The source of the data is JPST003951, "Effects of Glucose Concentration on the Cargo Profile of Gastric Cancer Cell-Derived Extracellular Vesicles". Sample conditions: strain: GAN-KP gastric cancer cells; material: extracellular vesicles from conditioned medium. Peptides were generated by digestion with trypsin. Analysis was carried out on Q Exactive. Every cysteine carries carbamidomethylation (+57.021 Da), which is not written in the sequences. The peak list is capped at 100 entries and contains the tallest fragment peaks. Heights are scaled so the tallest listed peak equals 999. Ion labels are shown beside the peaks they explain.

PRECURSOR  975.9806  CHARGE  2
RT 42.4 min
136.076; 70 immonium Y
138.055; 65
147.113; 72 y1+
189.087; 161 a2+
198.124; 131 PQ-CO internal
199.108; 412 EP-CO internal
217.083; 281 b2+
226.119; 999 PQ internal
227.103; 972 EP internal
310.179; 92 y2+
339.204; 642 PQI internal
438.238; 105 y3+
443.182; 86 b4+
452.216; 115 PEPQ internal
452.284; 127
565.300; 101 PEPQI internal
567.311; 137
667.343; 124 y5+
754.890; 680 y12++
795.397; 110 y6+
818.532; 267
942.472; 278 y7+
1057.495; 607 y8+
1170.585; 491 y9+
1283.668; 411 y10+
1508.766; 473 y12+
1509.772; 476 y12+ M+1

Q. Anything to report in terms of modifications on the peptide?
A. No, none.

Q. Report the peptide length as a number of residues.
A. The peptide is 16 residues long.

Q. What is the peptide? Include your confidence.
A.
1. SEPEPQILDFQTQQYK, high, 99%

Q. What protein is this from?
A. Peroxisomal acyl-coenzyme A oxidase 1 (Acox1, Q9R0H0), residues 315 to 330 (shared; other genes: 2).

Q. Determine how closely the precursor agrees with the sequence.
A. Since the calculated m/z is 975.9758, the error works out to +4.9 ppm.